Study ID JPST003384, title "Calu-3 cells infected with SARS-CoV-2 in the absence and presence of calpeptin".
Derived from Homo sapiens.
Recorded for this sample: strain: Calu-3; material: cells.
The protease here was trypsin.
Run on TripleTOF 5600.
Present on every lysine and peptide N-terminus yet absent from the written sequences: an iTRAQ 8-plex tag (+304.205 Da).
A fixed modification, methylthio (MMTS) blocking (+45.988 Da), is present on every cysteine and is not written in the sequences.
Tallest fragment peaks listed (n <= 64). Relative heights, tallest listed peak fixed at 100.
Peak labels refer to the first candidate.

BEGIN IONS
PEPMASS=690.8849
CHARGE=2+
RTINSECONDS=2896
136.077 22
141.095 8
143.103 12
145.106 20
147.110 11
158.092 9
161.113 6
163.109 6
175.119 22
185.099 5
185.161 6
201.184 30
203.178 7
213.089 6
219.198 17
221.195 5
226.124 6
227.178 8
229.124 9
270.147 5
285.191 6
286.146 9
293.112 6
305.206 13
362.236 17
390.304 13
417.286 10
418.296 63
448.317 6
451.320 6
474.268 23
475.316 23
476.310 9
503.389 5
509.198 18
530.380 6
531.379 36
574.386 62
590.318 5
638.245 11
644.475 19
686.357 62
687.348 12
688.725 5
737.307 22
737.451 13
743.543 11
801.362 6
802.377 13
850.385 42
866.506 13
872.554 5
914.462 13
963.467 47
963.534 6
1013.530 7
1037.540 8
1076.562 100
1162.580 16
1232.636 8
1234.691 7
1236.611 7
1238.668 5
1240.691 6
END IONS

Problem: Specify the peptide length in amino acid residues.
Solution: Residue count: 9.

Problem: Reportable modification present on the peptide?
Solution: Nope.

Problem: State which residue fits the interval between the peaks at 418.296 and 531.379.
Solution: Gap: 113.083 | Match: leucine or isoleucine (L/I) | Residue mass: 113.084

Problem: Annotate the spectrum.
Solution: [(158.092, "y1-NH3"), (175.119, "y1"), (286.146, "y2-NH3"), (390.304, "a1"), (418.296, "b1"), (503.389, "a2"), (509.198, "y4"), (531.379, "b2"), (638.245, "y5"), (644.475, "b3"), (737.307, "y6"), (743.543, "b4"), (850.385, "y7"), (963.467, "y8")]

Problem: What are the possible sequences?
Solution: LIIVEGCQR, 98%

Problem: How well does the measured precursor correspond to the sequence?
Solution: From the calculated m/z, 690.8859, an error of -1.4 ppm follows.

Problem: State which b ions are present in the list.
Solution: b1, b2, b3 and b4.

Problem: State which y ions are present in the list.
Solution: y1, y4, y5, y6, y7 and y8.